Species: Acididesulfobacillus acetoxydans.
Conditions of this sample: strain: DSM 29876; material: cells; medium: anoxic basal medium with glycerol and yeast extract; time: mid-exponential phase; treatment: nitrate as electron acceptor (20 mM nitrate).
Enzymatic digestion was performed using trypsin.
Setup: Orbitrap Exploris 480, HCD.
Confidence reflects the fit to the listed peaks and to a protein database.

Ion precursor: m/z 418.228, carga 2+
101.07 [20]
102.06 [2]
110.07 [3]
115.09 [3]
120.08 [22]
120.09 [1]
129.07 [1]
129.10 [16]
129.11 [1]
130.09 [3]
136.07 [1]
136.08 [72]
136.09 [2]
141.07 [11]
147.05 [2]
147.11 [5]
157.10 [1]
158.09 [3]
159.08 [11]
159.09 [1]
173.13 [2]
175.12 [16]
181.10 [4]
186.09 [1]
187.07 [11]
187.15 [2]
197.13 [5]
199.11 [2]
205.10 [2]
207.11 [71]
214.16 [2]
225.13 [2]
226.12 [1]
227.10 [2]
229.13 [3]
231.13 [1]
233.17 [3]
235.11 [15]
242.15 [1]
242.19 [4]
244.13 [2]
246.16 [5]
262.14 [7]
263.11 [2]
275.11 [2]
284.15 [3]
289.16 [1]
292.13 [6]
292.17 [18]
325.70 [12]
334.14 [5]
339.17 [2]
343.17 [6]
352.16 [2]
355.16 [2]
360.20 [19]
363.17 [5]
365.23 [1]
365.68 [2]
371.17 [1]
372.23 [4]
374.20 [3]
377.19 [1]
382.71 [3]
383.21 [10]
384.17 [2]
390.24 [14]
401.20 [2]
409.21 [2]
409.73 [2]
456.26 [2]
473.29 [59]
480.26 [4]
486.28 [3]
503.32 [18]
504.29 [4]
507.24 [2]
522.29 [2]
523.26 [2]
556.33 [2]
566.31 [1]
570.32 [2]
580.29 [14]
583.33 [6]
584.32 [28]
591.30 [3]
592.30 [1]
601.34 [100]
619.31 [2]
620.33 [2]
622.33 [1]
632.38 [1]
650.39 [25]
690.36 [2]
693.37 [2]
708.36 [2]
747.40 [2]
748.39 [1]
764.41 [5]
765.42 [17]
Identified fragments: 175.12 (y1), 246.16 (y2), 360.20 (y3), 473.29 (y4), 601.34 (y5), 764.41 (y6), 382.71 (y6²⁺), 235.11 (b2), 363.17 (b3), 158.09 (y1-NH3), 229.13 (y2-NH3), 343.17 (y3-NH3), 456.26 (y4-NH3), 584.32 (y5-NH3), 374.20 (y6-NH3²⁺), 207.11 (a2), 186.09 (internal NA), 292.13 (internal YQ), 101.07 (Q immonium), 129.11 (R immonium), 136.08 (Y immonium)
Rank 1: AYQLNAR [99%]
Mods: none
Chemical formula: C36H58N12O11
Protein match: Flagella basal body rod protein (DEACI_0211, A0A8S0X6Z6)
Residues: 244-250
Species: Acididesulfobacillus acetoxydans
Measured neutral mass: 834.441 Da
Stretches of unproven order: none